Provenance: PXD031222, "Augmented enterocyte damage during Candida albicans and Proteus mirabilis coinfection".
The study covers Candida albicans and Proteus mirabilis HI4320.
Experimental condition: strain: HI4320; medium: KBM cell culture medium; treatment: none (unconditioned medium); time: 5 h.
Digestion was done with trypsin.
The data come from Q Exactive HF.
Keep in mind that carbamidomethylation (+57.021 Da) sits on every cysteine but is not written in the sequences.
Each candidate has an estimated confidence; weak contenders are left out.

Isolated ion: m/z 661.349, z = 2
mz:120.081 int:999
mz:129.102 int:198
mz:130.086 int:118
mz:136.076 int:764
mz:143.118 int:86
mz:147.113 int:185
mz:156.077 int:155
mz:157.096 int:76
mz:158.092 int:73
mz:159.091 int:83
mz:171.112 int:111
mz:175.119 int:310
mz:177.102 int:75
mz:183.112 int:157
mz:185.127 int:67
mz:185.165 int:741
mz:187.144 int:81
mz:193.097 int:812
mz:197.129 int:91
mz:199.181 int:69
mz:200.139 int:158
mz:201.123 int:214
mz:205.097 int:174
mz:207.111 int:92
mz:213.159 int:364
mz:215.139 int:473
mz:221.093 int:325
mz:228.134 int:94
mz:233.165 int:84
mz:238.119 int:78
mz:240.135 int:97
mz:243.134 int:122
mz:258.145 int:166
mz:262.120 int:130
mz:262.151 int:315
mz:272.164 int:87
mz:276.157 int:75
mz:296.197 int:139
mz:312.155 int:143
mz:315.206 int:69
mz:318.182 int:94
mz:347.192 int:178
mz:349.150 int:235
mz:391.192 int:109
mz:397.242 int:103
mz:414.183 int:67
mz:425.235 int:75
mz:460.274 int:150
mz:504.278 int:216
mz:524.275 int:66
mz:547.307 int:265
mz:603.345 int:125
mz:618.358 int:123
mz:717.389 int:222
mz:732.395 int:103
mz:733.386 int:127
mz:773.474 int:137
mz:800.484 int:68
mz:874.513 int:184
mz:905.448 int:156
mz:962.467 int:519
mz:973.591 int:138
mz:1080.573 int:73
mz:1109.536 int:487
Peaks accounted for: 120.08 [imm F]; 158.09 [y1-17]; 175.12 [y1]; 185.17 [a2]; 213.16 [b2]; 262.12 [internal FGG]; 262.15 [y2]; 318.18 [internal LFG]; 391.19 [y3]; 504.28 [y4]; 603.35 [y5]; 717.39 [y6]; 905.45 [y8]; 962.47 [y9]; 1109.54 [y10]
Putative IDs:
1) VLFGGMNVLESR | secure
Modified residues: none